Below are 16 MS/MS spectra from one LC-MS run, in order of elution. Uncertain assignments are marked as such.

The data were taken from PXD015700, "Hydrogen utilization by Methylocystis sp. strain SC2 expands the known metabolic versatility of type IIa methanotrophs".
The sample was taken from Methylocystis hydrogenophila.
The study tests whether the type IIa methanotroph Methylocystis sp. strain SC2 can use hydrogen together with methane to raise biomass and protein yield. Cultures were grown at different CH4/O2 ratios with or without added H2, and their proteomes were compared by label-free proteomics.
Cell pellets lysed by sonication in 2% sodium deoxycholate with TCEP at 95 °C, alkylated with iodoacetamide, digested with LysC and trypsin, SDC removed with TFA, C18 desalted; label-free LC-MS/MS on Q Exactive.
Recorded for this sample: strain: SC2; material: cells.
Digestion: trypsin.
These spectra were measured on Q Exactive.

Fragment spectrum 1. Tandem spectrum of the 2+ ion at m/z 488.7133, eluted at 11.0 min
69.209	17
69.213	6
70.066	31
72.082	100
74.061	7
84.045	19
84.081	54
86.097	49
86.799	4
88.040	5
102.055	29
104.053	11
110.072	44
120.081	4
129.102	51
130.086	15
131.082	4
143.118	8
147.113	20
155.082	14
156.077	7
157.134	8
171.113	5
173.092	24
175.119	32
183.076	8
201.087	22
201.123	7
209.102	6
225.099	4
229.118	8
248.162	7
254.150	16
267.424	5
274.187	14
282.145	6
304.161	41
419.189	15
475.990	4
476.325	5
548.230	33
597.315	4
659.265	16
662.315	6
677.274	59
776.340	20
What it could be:
1. EAVEEDER (confident)
Labelled peaks: {"72.082": "imm(V)", "84.045": "imm(E-H2O)", "88.040": "imm(D)", "102.055": "a1", "143.118": "int(AV-CO)", "171.113": "int(AV)", "173.092": "a2", "175.119": "y1", "183.076": "b2-H2O", "201.087": "b2", "201.123": "int(VE-CO)", "229.118": "int(VE)", "282.145": "b3-H2O", "304.161": "y2", "419.189": "y3", "548.230": "y4", "659.265": "y5-H2O", "677.274": "y5", "776.340": "y6"}

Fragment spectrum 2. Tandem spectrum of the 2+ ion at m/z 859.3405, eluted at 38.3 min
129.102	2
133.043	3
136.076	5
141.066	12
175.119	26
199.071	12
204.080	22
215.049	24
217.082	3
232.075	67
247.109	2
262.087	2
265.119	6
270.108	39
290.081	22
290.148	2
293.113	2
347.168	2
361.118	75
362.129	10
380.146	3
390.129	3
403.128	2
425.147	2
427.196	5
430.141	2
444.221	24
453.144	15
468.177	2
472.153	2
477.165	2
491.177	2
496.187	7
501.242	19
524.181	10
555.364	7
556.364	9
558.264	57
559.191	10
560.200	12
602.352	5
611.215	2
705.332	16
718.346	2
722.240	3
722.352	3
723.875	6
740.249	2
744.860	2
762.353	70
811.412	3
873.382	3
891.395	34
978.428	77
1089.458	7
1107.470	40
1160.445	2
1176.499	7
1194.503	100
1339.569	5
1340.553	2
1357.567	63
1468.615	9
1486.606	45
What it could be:
1. AC(cam)EYSESEGFGGPGDR (confident)
Labelled peaks: {"133.043": "imm(C(cam))", "136.076": "imm(Y)", "175.119": "y1", "199.071": "int(SE-H2O)", "204.080": "a2", "217.082": "int(SE)", "232.075": "b2", "262.087": "int(C(cam)E-CO)", "265.119": "int(EY-CO)", "270.108": "int(PGD)", "290.081": "int(C(cam)E)", "290.148": "y2", "293.113": "int(EY)", "347.168": "y3", "361.118": "b3", "380.146": "int(EYS)", "427.196": "y4-NH3", "444.221": "y4", "453.144": "int(C(cam)EY)", "496.187": "a4", "501.242": "y5", "524.181": "b4", "558.264": "y6", "611.215": "b5", "705.332": "y7", "722.240": "b6-H2O", "740.249": "b6", "762.353": "y8", "873.382": "y9-H2O", "891.395": "y9", "978.428": "y10", "1089.458": "y11-H2O", "1107.470": "y11", "1176.499": "y12-H2O", "1194.503": "y12", "1357.567": "y13", "1486.606": "y14"}

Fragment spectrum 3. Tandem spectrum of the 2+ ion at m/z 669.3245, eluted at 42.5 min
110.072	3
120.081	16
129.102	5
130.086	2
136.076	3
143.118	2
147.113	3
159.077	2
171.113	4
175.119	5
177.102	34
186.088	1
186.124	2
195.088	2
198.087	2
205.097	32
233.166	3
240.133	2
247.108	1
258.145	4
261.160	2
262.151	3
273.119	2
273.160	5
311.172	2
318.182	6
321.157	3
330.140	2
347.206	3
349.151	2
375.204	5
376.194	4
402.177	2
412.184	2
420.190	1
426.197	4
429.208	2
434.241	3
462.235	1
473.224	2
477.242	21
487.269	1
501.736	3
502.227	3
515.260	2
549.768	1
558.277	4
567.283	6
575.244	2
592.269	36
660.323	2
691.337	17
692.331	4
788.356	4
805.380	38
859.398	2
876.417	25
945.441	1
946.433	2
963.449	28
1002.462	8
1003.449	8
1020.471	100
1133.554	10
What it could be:
1. GFIGSANVDTNSR (confident)
Labelled peaks: {"120.081": "imm(F)", "143.118": "int(IG-CO)", "159.077": "int(SA)", "171.113": "int(IG)", "175.119": "y1", "177.102": "a2", "186.088": "int(AN)", "205.097": "b2", "233.166": "int(FI-CO)", "240.133": "int(IGS-H2O)", "258.145": "int(IGS)", "261.160": "int(FI)", "262.151": "y2", "273.119": "int(SAN)", "318.182": "b3", "330.140": "int(GSAN)", "347.206": "a4", "375.204": "b4", "376.194": "y3", "434.241": "a5", "462.235": "b5", "473.224": "y9-H2O++", "477.242": "y4", "501.736": "y10-H2O++", "502.227": "y10-NH3++", "515.260": "b6-H2O", "558.277": "y11-H2O++", "567.283": "y11++", "575.244": "y5-NH3", "592.269": "y5", "660.323": "prec-H2O++", "691.337": "y6", "788.356": "y7-NH3", "805.380": "y7", "859.398": "y8-NH3", "876.417": "y8", "963.449": "y9", "1002.462": "y10-H2O", "1003.449": "y10-NH3", "1020.471": "y10", "1133.554": "y11"}

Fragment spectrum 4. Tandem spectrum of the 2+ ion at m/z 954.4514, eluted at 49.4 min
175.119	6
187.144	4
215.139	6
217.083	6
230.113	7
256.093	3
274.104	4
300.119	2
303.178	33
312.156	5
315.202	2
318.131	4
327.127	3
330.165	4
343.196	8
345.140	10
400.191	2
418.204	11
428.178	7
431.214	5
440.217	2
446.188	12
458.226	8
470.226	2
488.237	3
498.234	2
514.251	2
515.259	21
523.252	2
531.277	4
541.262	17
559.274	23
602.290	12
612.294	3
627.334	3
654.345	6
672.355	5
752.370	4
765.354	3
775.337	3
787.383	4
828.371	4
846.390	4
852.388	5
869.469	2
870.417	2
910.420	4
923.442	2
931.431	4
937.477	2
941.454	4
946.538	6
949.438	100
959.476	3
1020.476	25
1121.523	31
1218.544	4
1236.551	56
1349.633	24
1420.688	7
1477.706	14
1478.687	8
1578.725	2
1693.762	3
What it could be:
1. LTDTGAIDTAPSYSPDGAR (confident)
Labelled peaks: {"175.119": "y1", "187.144": "a2", "215.139": "b2", "217.083": "int(TD)", "230.113": "int(TGA)", "256.093": "int(DTG-H2O)", "274.104": "int(DTG)", "300.119": "int(SPD)", "303.178": "y3", "312.156": "b3-H2O", "318.131": "int(TDT)", "330.165": "b3", "343.196": "int(TGAI)", "345.140": "int(DTGA)", "400.191": "y4-H2O", "418.204": "y4", "431.214": "b4", "470.226": "b5-H2O", "488.237": "b5", "498.234": "y5-NH3", "515.259": "y5", "531.277": "a6", "541.262": "b6-H2O", "559.274": "b6", "602.290": "y6", "654.345": "b7-H2O", "672.355": "b7", "765.354": "y7", "787.383": "b8", "852.388": "y8", "870.417": "b9-H2O", "931.431": "y9-H2O", "941.454": "b10-H2O", "949.438": "y9", "959.476": "b10", "1020.476": "y10", "1121.523": "y11", "1218.544": "y12-H2O", "1236.551": "y12", "1349.633": "y13", "1477.706": "y15", "1693.762": "y17"}

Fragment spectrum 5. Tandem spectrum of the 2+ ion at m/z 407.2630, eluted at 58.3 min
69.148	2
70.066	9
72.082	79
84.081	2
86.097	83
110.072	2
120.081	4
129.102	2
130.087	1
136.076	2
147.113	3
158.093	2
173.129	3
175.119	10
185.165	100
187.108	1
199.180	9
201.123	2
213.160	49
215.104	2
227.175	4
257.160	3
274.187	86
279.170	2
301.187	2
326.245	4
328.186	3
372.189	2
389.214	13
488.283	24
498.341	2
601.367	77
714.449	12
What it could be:
1. VLLVDVR (confident)
Labelled peaks: {"72.082": "imm(V)", "86.097": "imm(L/I)", "158.093": "y1-NH3", "175.119": "y1", "185.165": "a2", "187.108": "int(VD-CO)", "199.180": "int(LL-CO)", "213.160": "b2", "215.104": "int(VD)", "227.175": "int(LL)", "257.160": "y2-NH3", "274.187": "y2", "301.187": "y5++", "326.245": "b3", "328.186": "int(LVD)", "372.189": "y3-NH3", "389.214": "y3", "488.283": "y4", "601.367": "y5", "714.449": "y6"}

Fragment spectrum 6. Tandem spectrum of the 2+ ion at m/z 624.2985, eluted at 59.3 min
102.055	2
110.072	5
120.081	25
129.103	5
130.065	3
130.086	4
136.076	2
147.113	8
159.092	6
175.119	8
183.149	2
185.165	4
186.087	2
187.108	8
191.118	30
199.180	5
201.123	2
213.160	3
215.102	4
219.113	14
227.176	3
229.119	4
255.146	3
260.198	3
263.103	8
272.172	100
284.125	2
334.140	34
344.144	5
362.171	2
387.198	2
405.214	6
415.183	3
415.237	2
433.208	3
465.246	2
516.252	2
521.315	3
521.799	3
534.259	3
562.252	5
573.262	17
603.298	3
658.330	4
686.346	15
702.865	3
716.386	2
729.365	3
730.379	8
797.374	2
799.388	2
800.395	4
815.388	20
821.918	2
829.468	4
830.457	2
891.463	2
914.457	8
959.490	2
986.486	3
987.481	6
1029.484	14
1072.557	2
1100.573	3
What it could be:
1. AFDVEIGEDPR (confident)
Labelled peaks: {"102.055": "imm(E)", "120.081": "imm(F)", "175.119": "y1", "187.108": "int(DV-CO)", "191.118": "a2", "201.123": "int(VE-CO)", "215.102": "int(DV)", "219.113": "b2", "229.119": "int(VE)", "255.146": "y2-NH3", "263.103": "int(FD)", "272.172": "y2", "334.140": "b3", "344.144": "int(DVE)", "362.171": "int(FDV)", "387.198": "y3", "405.214": "a4", "415.183": "int(IGED)", "433.208": "b4", "534.259": "a5", "562.252": "b5", "573.262": "y5", "686.346": "y6", "797.374": "y7-H2O", "815.388": "y7", "914.457": "y8", "1029.484": "y9"}

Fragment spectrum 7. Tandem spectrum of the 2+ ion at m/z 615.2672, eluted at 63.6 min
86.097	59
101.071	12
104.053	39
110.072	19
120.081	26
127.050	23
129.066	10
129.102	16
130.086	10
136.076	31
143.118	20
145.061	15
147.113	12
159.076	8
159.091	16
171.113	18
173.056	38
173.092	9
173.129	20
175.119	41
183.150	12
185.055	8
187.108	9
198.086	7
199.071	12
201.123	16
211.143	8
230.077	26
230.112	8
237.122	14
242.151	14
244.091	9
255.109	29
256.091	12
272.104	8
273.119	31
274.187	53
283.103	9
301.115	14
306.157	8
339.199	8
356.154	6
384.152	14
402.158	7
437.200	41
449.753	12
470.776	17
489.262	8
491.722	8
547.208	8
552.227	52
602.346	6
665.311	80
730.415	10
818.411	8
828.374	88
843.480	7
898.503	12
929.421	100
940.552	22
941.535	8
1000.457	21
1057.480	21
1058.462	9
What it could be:
1. GDGATYIDMMR (confident)
Labelled peaks: {"86.097": "imm(L/I)", "101.071": "int(GA-CO)", "104.053": "imm(M)", "129.066": "int(GA)", "136.076": "imm(Y)", "145.061": "a2", "173.056": "b2", "173.092": "int(AT)", "175.119": "y1", "230.077": "b3", "230.112": "int(GAT)", "244.091": "int(DGA)", "273.119": "a4", "283.103": "b4-H2O", "301.115": "b4", "306.157": "y2", "384.152": "b5-H2O", "402.158": "b5", "437.200": "y3", "491.722": "y8-H2O++", "552.227": "y4", "665.311": "y5", "828.374": "y6", "929.421": "y7", "1000.457": "y8", "1057.480": "y9"}

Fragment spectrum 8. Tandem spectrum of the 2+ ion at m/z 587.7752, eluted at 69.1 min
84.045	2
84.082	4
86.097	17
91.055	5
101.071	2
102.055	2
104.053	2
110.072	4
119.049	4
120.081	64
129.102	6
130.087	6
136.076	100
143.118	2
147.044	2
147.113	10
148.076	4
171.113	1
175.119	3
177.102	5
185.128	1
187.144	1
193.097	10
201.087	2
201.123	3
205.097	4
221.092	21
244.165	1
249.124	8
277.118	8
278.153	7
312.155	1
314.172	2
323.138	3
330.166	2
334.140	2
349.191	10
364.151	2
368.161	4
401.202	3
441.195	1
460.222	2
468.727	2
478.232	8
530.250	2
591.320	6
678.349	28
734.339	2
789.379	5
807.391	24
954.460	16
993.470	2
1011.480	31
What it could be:
1. YGFESLEAMK (confident)
Labelled peaks: {"84.045": "imm(E-H2O)", "84.082": "imm(K-NH3)", "86.097": "imm(L/I)", "102.055": "imm(E)", "104.053": "imm(M)", "120.081": "imm(F)", "129.102": "y1-H2O", "130.087": "y1-NH3", "136.076": "imm(Y)", "147.113": "y1", "177.102": "int(GF-CO)", "193.097": "a2", "201.087": "int(EA)", "201.123": "int(SL)", "205.097": "int(GF)", "221.092": "b2", "249.124": "int(FE-CO)", "277.118": "int(FE)", "278.153": "y2", "312.155": "int(ESL-H2O)", "314.172": "int(LEA)", "330.166": "int(ESL)", "334.140": "int(GFE)", "349.191": "y3", "364.151": "int(FES)", "368.161": "b3", "401.202": "int(SLEA)", "460.222": "y4-H2O", "468.727": "y8-H2O++", "478.232": "y4", "591.320": "y5", "678.349": "y6", "789.379": "y7-H2O", "807.391": "y7", "954.460": "y8", "993.470": "y9-H2O", "1011.480": "y9"}

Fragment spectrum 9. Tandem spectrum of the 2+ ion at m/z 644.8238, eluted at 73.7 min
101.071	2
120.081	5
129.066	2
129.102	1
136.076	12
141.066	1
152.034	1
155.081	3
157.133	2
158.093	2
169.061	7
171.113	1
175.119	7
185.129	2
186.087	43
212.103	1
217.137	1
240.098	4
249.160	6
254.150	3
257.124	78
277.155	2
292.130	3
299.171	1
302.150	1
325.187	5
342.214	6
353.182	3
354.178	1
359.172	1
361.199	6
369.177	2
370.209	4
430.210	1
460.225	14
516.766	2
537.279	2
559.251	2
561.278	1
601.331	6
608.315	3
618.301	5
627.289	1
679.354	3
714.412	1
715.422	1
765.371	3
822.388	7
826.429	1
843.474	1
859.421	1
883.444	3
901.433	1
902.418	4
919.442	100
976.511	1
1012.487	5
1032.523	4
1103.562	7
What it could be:
1. GQALPGFGAEWR (confident)
Labelled peaks: {"101.071": "imm(Q)", "120.081": "imm(F)", "129.066": "int(GA)", "155.081": "int(PG)", "157.133": "int(AL-CO)", "158.093": "a2", "169.061": "b2-NH3", "175.119": "y1", "185.129": "int(AL)", "186.087": "b2", "240.098": "b3-NH3", "257.124": "b3", "302.150": "int(PGF)", "342.214": "a4", "353.182": "b4-NH3", "359.172": "int(PGFG)", "361.199": "y2", "370.209": "b4", "430.210": "int(PGFGA)", "460.225": "y8++", "516.766": "y9++", "559.251": "int(PGFGAE)", "561.278": "y4", "618.301": "y5", "765.371": "y6", "822.388": "y7", "901.433": "y8-H2O", "902.418": "y8-NH3", "919.442": "y8", "1032.523": "y9", "1103.562": "y10"}
Probably mixed in: YLEGFAAGFSAR, charge 2, m/z 644.82; its peaks: b2 277.155, y5 537.279, y6 608.315, y7 679.354, y9 883.444, y10 1012.487

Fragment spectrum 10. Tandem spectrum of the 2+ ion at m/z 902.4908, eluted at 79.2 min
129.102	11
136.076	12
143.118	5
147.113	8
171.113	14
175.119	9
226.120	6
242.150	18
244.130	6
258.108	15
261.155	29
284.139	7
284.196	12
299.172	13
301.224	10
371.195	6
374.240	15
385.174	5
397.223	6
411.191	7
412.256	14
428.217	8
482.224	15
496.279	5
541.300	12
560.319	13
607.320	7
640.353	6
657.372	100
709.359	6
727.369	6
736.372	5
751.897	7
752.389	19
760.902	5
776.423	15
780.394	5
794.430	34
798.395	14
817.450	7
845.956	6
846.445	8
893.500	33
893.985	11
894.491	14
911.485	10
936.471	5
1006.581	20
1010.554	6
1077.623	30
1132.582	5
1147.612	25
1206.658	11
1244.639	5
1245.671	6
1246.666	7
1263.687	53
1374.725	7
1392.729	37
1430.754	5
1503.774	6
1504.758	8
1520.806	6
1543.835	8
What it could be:
1. LGLQEGEAIVHPWINK (confident)
Labelled peaks: {"129.102": "y1-H2O", "143.118": "a2", "147.113": "y1", "171.113": "b2", "242.150": "int(LQ)", "244.130": "y2-NH3", "258.108": "int(QE)", "261.155": "y2", "284.139": "int(PW)", "284.196": "b3", "299.172": "int(GLQ)", "371.195": "int(LQE)", "374.240": "y3", "397.223": "int(PWI)", "412.256": "b4", "428.217": "int(GLQE)", "541.300": "b5", "560.319": "y4", "640.353": "y5-NH3", "657.372": "y5", "709.359": "b7-H2O", "727.369": "b7", "751.897": "y13-H2O++", "752.389": "y13-NH3++", "760.902": "y13++", "780.394": "b8-H2O", "794.430": "y6", "798.395": "b8", "817.450": "y14++", "845.956": "y15++", "893.500": "y7", "893.985": "prec-NH3++", "894.491": "prec-NH3++ isotope", "911.485": "b9", "1006.581": "y8", "1010.554": "b10", "1077.623": "y9", "1147.612": "b11", "1206.658": "y10", "1245.671": "y11-H2O", "1246.666": "y11-NH3", "1263.687": "y11", "1374.725": "y12-H2O", "1392.729": "y12", "1430.754": "b13", "1503.774": "y13-NH3", "1520.806": "y13", "1543.835": "b14"}

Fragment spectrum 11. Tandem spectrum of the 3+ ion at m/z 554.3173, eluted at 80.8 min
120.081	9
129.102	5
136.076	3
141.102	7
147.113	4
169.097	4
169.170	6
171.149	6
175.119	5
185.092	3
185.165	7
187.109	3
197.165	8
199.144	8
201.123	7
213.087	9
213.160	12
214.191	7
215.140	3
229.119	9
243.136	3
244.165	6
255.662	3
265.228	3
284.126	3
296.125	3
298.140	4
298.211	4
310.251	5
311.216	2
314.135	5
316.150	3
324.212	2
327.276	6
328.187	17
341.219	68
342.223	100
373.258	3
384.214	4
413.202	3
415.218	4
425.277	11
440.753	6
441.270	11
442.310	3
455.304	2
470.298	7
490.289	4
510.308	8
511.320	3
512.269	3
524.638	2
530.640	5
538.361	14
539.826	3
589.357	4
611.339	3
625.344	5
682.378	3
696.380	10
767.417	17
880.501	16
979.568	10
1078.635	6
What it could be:
1. APDTVVVVLAADHVVR (confident)
Labelled peaks: {"141.102": "a2", "169.097": "b2", "175.119": "y1", "255.662": "y4++", "284.126": "b3", "296.125": "int(PDT-H2O)", "298.140": "int(DTV-H2O)", "298.211": "int(VVV)", "314.135": "int(PDT)", "316.150": "int(DTV)", "373.258": "y3", "384.214": "y7++", "413.202": "int(PDTV)", "415.218": "int(DTVV)", "440.753": "y8++", "490.289": "y9++", "510.308": "y4", "512.269": "int(PDTVV)", "530.640": "y15+++", "539.826": "y10++", "589.357": "y11++", "611.339": "int(PDTVVV)", "625.344": "y5", "682.378": "b7", "696.380": "y6", "767.417": "y7", "880.501": "y8", "979.568": "y9", "1078.635": "y10"}

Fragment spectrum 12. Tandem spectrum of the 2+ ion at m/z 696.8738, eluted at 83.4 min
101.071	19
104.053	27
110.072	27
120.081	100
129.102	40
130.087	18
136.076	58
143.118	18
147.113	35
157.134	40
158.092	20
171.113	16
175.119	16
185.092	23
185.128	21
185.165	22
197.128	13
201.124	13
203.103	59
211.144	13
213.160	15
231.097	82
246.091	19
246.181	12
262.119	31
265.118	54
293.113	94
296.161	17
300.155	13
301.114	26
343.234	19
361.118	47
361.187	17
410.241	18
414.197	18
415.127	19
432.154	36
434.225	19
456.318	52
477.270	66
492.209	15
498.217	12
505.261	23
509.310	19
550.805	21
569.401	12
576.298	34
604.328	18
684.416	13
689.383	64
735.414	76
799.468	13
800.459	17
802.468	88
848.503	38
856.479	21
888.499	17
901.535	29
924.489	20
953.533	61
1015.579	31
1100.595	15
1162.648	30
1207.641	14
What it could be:
1. TEFNVILAATGEK (confident)
Labelled peaks: {"120.081": "imm(F)", "129.102": "y1-H2O", "130.087": "y1-NH3", "147.113": "y1", "203.103": "a2", "231.097": "b2", "361.187": "int(FNV)", "434.225": "y4", "492.209": "b4", "505.261": "y5", "576.298": "y6", "689.383": "y7", "802.468": "y8", "901.535": "y9", "1015.579": "y10", "1162.648": "y11"}

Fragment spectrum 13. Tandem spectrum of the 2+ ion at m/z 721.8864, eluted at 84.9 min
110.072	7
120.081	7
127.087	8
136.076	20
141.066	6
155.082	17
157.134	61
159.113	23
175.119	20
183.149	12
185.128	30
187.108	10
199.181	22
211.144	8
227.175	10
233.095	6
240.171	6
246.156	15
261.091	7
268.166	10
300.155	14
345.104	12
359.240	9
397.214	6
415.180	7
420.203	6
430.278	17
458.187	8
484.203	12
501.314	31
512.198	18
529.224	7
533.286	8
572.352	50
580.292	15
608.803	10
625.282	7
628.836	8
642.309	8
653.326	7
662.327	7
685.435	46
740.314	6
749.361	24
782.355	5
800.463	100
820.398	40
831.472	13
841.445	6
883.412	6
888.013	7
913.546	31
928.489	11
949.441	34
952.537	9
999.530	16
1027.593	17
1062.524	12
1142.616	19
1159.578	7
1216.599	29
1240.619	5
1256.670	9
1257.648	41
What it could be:
1. SVSGLASMLAHEIK (leaning)
Labelled peaks: {"110.072": "imm(H)", "159.113": "a2", "187.108": "b2", "628.836": "y12++", "928.489": "y8", "999.530": "y9", "1256.670": "y12"}

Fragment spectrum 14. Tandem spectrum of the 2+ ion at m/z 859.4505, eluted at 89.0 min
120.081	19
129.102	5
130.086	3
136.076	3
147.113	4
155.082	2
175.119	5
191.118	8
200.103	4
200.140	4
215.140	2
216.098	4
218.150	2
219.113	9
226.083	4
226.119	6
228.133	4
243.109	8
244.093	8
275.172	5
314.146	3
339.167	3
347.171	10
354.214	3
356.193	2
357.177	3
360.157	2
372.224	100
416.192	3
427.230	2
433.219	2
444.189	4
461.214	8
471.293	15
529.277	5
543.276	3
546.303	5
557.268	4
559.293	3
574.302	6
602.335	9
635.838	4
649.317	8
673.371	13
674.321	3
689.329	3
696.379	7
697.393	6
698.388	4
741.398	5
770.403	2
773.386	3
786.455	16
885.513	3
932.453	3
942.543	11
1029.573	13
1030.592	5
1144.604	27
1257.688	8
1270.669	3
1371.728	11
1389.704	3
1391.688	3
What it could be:
1. FAQNLDSGVLAMVPGAK (confident)
Labelled peaks: {"120.081": "imm(F)", "129.102": "y1-H2O", "130.086": "y1-NH3", "147.113": "y1", "155.082": "int(PG)", "191.118": "a2", "200.103": "int(AQ)", "200.140": "y2-H2O", "218.150": "y2", "219.113": "b2", "226.119": "int(PGA)", "228.133": "int(NL)", "243.109": "int(QN)", "275.172": "y3", "314.146": "int(AQN)", "347.171": "b3", "354.214": "y4-H2O", "356.193": "int(QNL)", "372.224": "y4", "427.230": "int(AQNL)", "433.219": "a4", "444.189": "b4-NH3", "461.214": "b4", "471.293": "y5", "546.303": "a5", "557.268": "b5-NH3", "574.302": "b5", "602.335": "y6", "673.371": "y7", "689.329": "b6", "741.398": "y15-H2O++", "786.455": "y8", "932.453": "b9", "942.543": "y10", "1029.573": "y11", "1144.604": "y12", "1257.688": "y13", "1371.728": "y14"}

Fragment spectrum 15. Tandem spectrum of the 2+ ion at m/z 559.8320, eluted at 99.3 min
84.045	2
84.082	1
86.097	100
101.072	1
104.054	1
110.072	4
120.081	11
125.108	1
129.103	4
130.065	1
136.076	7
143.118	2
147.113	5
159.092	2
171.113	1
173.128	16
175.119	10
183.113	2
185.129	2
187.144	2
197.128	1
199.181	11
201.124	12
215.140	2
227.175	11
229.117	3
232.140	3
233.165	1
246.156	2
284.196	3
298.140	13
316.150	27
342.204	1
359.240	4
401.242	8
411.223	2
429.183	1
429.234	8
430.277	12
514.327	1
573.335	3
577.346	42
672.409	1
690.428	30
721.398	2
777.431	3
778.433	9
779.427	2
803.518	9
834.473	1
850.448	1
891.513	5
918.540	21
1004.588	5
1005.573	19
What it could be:
1. LSDLLFALAR (confident)
Labelled peaks: {"86.097": "imm(L/I)", "120.081": "imm(F)", "173.128": "a2", "175.119": "y1", "183.113": "b2-H2O", "185.129": "int(AL)", "199.181": "int(LL-CO)", "201.124": "b2", "227.175": "int(LL)", "229.117": "int(DL)", "246.156": "y2", "298.140": "b3-H2O", "316.150": "b3", "342.204": "int(DLL)", "359.240": "y3", "401.242": "a4", "411.223": "b4-H2O", "429.234": "b4", "430.277": "y4", "577.346": "y5", "690.428": "y6", "803.518": "y7", "918.540": "y8", "1005.573": "y9"}

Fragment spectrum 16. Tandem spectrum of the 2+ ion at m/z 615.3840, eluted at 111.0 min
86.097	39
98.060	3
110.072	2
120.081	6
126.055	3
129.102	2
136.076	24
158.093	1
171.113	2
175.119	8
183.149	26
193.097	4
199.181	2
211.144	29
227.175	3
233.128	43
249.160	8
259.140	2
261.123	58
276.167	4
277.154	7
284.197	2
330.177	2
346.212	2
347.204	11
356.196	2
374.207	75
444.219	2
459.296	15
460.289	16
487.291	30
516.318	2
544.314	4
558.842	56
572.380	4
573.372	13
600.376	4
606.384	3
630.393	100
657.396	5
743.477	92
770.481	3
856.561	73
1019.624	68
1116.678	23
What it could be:
1. IPYLLGLIATR (confident)
Labelled peaks: {"86.097": "imm(L/I)", "136.076": "imm(Y)", "158.093": "y1-NH3", "171.113": "int(LG)", "175.119": "y1", "183.149": "a2", "199.181": "int(LL-CO)", "211.144": "b2", "227.175": "int(LL)", "233.128": "int(PY-CO)", "249.160": "int(YL-CO)", "259.140": "y2-NH3", "261.123": "int(PY)", "276.167": "y2", "277.154": "int(YL)", "284.197": "int(LLG)", "330.177": "y3-NH3", "346.212": "a3", "347.204": "y3", "356.196": "b3-H2O", "374.207": "b3", "459.296": "a4", "460.289": "y4", "487.291": "b4", "544.314": "int(PYLLG)", "558.842": "y10++", "572.380": "a5", "573.372": "y5", "600.376": "b5", "606.384": "prec-H2O++", "630.393": "y6", "657.396": "b6", "743.477": "y7", "770.481": "b7", "856.561": "y8", "1019.624": "y9", "1116.678": "y10"}